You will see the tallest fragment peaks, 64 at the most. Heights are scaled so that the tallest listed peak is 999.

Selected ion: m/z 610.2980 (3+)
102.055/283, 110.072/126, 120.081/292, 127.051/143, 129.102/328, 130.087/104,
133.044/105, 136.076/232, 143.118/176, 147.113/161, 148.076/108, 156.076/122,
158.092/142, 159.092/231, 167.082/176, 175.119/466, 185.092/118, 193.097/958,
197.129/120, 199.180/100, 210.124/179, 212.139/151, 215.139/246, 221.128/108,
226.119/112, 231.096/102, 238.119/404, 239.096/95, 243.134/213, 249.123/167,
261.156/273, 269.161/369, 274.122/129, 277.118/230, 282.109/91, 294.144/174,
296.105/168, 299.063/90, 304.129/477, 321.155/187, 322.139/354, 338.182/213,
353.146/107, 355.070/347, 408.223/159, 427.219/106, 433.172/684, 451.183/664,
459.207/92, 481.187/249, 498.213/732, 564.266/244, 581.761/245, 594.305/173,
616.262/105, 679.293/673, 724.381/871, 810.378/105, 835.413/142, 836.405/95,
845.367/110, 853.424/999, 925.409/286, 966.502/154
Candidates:
1. [Carbamidomethyl]-YTEIDPSIEIIC[Carbamidomethyl]YR	75%
Precursor neutral mass: 1827.872 Da
Marked peaks: E immonium at 102.055, C(cam) immonium at 133.044, Y immonium at 136.076, y1-17 at 158.092, PS-18 internal at 167.082, y1 at 175.119, PS internal at 185.092, a1 at 193.097, EI-28 internal at 215.139, TE internal at 231.096, EI internal at 243.134, IC[Carbamidomethyl] internal at 274.122, a2 at 294.144, b2-18 at 304.129, y2-17 at 321.155, b2 at 322.139, y2 at 338.182, y6^2 at 427.219, b3-18 at 433.172, b3 at 451.183, TEID internal at 459.207, y3-17 at 481.187, y3 at 498.213, b4 at 564.266, b5 at 679.293, y5 at 724.381, y6-18 at 835.413, b7-18 at 845.367, y6 at 853.424, y7 at 966.502

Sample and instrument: Biological source: Methylomonas sp. Experimental condition: strain: DH-1; material: cells; medium: nitrate mineral salts medium with 20% methane. Protease for the digest: trypsin. How were the spectra acquired? On Q Exactive Plus, using HCD.